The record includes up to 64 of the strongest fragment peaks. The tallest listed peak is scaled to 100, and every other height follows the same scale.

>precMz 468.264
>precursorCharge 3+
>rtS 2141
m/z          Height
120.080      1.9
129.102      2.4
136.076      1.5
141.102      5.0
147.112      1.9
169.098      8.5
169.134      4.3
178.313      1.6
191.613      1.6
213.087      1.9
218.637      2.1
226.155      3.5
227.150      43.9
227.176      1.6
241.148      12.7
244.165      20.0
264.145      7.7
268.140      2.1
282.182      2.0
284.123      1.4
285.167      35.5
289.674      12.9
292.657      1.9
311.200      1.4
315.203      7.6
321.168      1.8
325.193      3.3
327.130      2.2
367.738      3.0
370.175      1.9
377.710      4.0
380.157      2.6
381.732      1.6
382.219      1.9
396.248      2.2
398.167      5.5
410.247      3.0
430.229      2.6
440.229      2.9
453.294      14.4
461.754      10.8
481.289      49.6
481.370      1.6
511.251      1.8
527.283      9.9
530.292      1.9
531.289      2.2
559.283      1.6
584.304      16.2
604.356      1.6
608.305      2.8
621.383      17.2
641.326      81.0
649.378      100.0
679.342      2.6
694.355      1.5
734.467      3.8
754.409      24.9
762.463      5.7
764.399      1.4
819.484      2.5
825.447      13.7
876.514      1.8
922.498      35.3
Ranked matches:
1. RQPVPALGGPDAPK: 99%
Formula: C62H103N19O18; Theoretical neutral mass: 1401.7728 Da; Share of listed intensity explained: 85%; Cleavages seen: 12 of 13; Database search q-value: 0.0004; Organism: Rhodotorula toruloides; Neutral mass: 1401.770 Da; Order taken from the database: R1-Q2
Peak identities: 129.102 y1-H2O, 141.102 PA-CO internal, 147.112 y1, 169.098 PA internal, 191.613 b3++, 213.087 PD internal, 226.155 y2-H2O, 241.148 b4++, 244.165 y2, 264.145 y5++, 268.140 b2-NH3, 282.182 PAL internal, 284.123 PDA internal, 285.167 b2, 289.674 b5++, 292.657 y6++, 315.203 y3, 321.168 y7++, 325.193 b6++, 327.130 GGPD internal, 377.710 y8++, 381.732 b7++, 382.219 b3, 410.247 b8++, 430.229 y4, 453.294 a4, 461.754 y10++, 481.289 b4, 527.283 y5, 584.304 y6, 621.383 a6, 641.326 y7, 649.378 b6, 734.467 a7, 754.409 y8, 762.463 b7, 819.484 b8, 825.447 y9, 876.514 b9, 922.498 y10

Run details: Species listed for the study: Yarrowia lipolytica and Rhodotorula toruloides. Conditions of this sample: strain: IFO0880; material: cells; method: label-free data-dependent acquisition, Orbitrap Fusion Lumos. Proteolytic enzyme: trypsin. Method used for fragmentation: HCD.